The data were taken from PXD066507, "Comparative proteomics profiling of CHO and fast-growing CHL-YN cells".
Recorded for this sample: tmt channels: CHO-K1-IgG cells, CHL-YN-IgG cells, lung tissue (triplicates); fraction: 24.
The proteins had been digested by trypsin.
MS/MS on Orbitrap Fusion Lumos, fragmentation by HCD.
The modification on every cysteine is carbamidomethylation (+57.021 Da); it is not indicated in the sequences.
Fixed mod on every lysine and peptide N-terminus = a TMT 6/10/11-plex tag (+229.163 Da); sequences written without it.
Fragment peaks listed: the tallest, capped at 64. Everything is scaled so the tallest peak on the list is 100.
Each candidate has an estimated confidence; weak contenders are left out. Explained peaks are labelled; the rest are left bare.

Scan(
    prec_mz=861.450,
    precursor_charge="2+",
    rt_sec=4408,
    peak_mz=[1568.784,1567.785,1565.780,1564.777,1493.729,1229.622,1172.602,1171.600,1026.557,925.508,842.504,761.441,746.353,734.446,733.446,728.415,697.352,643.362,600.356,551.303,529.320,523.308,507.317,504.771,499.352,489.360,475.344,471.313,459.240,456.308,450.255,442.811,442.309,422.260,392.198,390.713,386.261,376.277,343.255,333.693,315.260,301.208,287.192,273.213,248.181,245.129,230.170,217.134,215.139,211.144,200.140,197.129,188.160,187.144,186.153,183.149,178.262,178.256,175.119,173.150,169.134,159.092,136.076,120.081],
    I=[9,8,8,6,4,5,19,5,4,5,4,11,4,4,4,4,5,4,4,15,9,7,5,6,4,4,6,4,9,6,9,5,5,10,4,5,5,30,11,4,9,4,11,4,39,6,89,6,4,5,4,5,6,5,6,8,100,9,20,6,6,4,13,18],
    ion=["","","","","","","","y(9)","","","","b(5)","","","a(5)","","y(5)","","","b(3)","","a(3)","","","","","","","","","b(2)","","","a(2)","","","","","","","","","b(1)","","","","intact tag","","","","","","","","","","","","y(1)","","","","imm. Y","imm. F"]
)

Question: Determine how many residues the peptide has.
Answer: Number of residues: 12.

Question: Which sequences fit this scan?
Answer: GYTPIYTPFFMR
Certainty: very high

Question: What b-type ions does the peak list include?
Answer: b1, b2, b3 and b5.